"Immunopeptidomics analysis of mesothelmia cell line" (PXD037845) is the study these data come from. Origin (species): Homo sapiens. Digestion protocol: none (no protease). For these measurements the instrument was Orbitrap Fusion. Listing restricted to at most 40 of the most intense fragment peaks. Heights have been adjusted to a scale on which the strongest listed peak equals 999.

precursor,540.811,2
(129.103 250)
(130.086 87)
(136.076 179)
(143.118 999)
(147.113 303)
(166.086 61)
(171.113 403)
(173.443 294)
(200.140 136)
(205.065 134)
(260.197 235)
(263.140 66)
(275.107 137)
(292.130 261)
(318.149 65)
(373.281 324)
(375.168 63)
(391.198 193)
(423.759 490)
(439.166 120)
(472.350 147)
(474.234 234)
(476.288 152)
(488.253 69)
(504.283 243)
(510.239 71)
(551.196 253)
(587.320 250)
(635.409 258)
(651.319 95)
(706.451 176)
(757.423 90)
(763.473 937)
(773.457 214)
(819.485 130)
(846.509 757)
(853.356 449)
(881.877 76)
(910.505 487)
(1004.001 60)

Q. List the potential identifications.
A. AVM[Oxidation]GAYVLLK - 0.99

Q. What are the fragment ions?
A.
129.103	y1-H2O
130.086	y1-NH3
136.076	imm(Y)
143.118	a2
147.113	y1
171.113	b2
205.065	internal-M[Oxidation]G
260.197	y2
263.140	internal-YV
292.130	internal-GAY
318.149	b3
373.281	y3
375.168	b4
391.198	internal-GAYV
439.166	internal-M[Oxidation]GAY
472.350	y4
635.409	y5
706.451	y6
757.423	b8-CH4SO
763.473	y7
846.509	y8-CH4SO
910.505	y8

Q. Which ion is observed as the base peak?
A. The annotation at m/z 143.118 is a2, which stands for the first 2 residues (AV), charge 1+, minus CO.

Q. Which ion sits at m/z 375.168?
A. Peak m/z 375.168 -> b4: the first 4 residues (AVMG), charge 1+.

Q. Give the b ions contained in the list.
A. b2, b3 and b4.

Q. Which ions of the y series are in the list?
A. y1, y2, y3, y4, y5, y6, y7 and y8.